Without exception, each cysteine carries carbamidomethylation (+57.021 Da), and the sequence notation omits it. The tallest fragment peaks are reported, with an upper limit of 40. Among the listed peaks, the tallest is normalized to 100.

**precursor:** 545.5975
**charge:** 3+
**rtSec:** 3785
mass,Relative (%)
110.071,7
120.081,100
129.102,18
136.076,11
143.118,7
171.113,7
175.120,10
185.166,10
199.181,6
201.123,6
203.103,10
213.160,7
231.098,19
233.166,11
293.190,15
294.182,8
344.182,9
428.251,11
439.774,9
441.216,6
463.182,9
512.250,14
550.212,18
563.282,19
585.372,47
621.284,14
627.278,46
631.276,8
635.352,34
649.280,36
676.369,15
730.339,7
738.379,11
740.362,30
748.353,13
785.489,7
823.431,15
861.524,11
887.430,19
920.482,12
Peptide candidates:
#1 SPYSDVVFLDAM(ox)FK - high, 99%
Mods: oxidation on M12
Chemical formula: C76H111N15O23S
Monoisotopic mass: 1633.7698 Da
Mass error: +0.5 ppm
Share of listed intensity explained: 61%
Peaks accounted for:
ion	m/z
F immonium	120.081
y(1)-H2O	129.102
Y immonium	136.076
y(2)	294.182
y(3)	441.216
PYSD internal	463.182
y(4)	512.250
b(5)	550.212
y(5)-CH4SO	563.282
a(6)	621.284
y(5)	627.278
b(6)-H2O	631.276
b(6)	649.280
y(6)-CH4SO	676.369
b(7)-H2O	730.339
y(6)	740.362
b(7)	748.353
y(7)-CH4SO	823.431
y(7)	887.430

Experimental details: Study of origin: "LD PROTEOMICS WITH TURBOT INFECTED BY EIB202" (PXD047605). Derived from Scophthalmus maximus. Sample details: material: liver lipid droplets; time: 48 hours post-injection; treatment: PBS injection (control). Digest: trypsin. The fragmentation method was HCD, and the measurements were made on Q Exactive HF.